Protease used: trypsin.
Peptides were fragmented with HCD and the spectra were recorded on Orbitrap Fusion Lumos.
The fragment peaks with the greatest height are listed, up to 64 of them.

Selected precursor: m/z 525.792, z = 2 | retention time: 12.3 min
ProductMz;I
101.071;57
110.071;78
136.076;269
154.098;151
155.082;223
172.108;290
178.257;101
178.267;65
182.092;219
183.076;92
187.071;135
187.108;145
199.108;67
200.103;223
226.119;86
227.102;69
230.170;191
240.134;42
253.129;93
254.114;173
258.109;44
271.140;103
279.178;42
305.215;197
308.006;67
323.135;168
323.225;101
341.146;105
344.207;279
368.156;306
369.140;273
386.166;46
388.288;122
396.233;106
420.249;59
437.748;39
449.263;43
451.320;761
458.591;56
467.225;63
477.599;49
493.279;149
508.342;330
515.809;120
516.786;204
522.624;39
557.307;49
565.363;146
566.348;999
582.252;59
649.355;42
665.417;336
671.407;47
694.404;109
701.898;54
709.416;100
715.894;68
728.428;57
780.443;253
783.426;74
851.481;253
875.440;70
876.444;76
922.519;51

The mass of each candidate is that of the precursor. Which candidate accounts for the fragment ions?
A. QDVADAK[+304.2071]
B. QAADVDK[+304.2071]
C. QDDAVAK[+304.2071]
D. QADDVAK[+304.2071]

QAADVDK[+304.2071], option B. b and y ions matched in the spectrum: 2 for A, 9 for B, 2 for C and 4 for D.

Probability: 99%
Fragment annotation: 451.320 is y1 +K[+304.2071] | 566.348 is y2 +D | 665.417 is y3 +V | 780.443 is y4 +D | 851.481 is y5 +A | 922.519 is y6 +A | 200.103 is b2 +QA | 271.140 is b3 +A | 386.166 is b4 +D | 182.092 is b2-H2O | 183.076 is b2-NH3 | 253.129 is b3-H2O | 254.114 is b3-NH3 | 368.156 is b4-H2O | 369.140 is b4-NH3 | 467.225 is b5-H2O | 582.252 is b6-H2O | 101.071 is a1 | 172.108 is a2 | 516.786 is precursor-H2O++ | 187.071 is int AD | 258.109 is int AAD | 305.215 is cleaved tag